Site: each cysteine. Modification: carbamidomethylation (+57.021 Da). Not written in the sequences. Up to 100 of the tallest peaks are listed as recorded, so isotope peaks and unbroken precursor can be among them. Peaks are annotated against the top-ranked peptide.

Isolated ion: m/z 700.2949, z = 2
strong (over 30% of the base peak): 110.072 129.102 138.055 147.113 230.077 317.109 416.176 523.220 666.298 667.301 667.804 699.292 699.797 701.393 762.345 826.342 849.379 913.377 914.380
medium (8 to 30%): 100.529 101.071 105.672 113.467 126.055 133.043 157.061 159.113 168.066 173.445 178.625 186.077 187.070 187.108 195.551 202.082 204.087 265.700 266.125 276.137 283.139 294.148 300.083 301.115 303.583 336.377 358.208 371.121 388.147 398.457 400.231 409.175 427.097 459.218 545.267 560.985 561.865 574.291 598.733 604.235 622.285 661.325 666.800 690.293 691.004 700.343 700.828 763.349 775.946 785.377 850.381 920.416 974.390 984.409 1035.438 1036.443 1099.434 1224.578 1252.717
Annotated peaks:
| m/z | ion |
|---|---|
| 147.113 | y1 +K |
| 294.148 | y2 +M(ox) |
| 409.175 | y3 +D |
| 523.220 | y4 +N |
| 622.285 | y5 +V |
| 826.342 | y7 +GM(ox) |
| 913.377 | y8 +S |
| 984.409 | y9 +A |
| 1099.434 | y10 +D |
| 187.108 | b2 +VS |
| 416.176 | b4 +ND |
| 129.102 | y1-H2O |
| 276.137 | y2-H2O |
| 459.218 | y4-CH4SO |
| 762.345 | y7-CH4SO |
| 849.379 | y8-CH4SO |
| 920.416 | y9-CH4SO |
| 1035.438 | y10-CH4SO |
| 598.733 | y11-NH3^2 |
| 283.139 | b3-H2O |
| 974.390 | b10-NH3 |
| 159.113 | a2 |
| 301.115 | int(NDA) |
| 317.109 | int(SND) |
| 388.147 | int(SNDA) |
| 763.349 | y7-CH4SO M+1 |
| 850.381 | y8-CH4SO M+1 |
| 914.380 | y8 M+1 |
| 1036.443 | y10-CH4SO M+1 |
Top candidate: VSNDASGM(ox)VNDM(ox)K, probability 99%
Chemical formula: C53H90N16O24S2; Error: -0.2 ppm; Bond coverage: 10 of 12; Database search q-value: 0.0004; Observed mass: 1398.575 Da; Order not shown by the fragments: V1-S2, G7-M8

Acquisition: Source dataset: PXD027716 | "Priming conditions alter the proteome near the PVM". Sample source (organism): Mus musculus. Recorded for this sample: strain: T. gondii ME49 expressing GFP and luciferase; material: bone marrow-derived dendritic cells; treatment: Toxoplasma gondii infection; time: 2 h post-infection. The peptides result from digestion with trypsin. Setup: Q Exactive HF, HCD.